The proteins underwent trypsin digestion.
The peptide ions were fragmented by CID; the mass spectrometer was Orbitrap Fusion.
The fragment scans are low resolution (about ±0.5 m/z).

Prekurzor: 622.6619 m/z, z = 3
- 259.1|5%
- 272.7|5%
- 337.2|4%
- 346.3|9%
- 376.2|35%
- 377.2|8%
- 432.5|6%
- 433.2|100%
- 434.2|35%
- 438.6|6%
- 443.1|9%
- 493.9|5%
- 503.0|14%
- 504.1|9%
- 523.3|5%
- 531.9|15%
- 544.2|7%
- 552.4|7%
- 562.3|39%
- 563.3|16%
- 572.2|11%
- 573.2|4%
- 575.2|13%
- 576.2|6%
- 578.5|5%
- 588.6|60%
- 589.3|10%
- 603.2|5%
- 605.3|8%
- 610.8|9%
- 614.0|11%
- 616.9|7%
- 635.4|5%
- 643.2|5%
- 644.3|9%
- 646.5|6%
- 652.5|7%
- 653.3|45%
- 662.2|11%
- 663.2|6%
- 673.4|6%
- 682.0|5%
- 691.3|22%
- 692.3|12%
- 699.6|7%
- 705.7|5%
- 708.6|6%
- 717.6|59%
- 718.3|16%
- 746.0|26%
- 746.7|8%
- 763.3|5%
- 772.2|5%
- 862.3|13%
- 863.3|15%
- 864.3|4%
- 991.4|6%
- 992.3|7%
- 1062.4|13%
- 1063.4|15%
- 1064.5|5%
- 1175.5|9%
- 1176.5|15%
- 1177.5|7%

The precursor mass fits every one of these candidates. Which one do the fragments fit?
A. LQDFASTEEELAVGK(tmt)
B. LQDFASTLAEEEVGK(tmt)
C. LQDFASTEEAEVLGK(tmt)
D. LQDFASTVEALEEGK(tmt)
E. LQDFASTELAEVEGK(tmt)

Option D. Matching the b and y ions to the spectrum gives 11 for A, 11 for B, 10 for C, 19 for D and 11 for E.

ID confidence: 0.99
Explained peaks:
y4++: 346.3
y1+: 376.2
y1+ isotope: 377.2
y2+: 433.2
y2+ isotope: 434.2
y7++: 503.0
b10++: 531.9
y8++: 552.4
y3+: 562.3
y3+ isotope: 563.3
b5+: 575.2
b5+ isotope: 576.2
b11++: 588.6
y10++: 646.5
b6+: 662.2
b6+ isotope: 663.2
y11++: 682.0
y4+: 691.3
y4+ isotope: 692.3
b13++: 717.6
b14++: 746.0
b7+: 763.3
b8+: 862.3
b9+: 991.4
b10+: 1062.4
b11+: 1175.5